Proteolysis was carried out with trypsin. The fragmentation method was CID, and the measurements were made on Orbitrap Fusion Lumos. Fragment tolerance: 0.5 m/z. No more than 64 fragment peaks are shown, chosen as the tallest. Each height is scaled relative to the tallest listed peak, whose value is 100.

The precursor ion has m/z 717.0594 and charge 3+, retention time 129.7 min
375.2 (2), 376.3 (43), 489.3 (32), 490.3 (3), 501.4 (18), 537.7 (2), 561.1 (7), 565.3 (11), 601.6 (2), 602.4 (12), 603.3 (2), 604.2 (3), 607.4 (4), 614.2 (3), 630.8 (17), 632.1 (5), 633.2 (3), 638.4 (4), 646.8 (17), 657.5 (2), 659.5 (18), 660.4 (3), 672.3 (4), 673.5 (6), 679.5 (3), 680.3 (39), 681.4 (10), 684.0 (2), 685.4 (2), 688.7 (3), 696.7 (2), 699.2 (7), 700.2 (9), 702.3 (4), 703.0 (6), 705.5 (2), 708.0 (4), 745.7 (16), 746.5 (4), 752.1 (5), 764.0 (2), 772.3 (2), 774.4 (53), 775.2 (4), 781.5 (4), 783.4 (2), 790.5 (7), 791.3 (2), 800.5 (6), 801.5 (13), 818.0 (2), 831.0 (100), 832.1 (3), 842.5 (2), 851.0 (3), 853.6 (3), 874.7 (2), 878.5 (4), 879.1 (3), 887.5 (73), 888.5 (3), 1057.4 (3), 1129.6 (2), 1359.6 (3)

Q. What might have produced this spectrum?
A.
1. (+229.16)-ESGPLESEAMVMGILK(+229.16) (confidence 99%)

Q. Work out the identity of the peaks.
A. 376.3 y1 +K(+229.16) | 489.3 y2 +L | 602.4 y3 +I | 659.5 y4 +G | 790.5 y5 +M | 842.5 b6 | 1129.6 b9 +SEA | 565.3 b9²⁺ | 630.8 b10²⁺ +M | 1359.6 b11 +V | 680.3 b11²⁺ | 745.7 b12²⁺ +M | 774.4 b13²⁺ +G | 831.0 b14²⁺ +I | 887.5 b15²⁺ +L | 878.5 b15-H2O²⁺ | 685.4 a5 | 490.3 y2 iso1 | 603.3 y3 iso1 | 660.4 y4 iso1 | 791.3 y5 iso1

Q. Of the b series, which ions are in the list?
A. b6, b9, b10, b11, b12, b13, b14 and b15.

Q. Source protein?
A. DIS3-like exonuclease 2 (DIS3L2, Q8IYB7), residues 764 to 779.

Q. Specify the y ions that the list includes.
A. y1, y2, y3, y4 and y5.

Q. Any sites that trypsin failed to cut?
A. Missed sites: 0.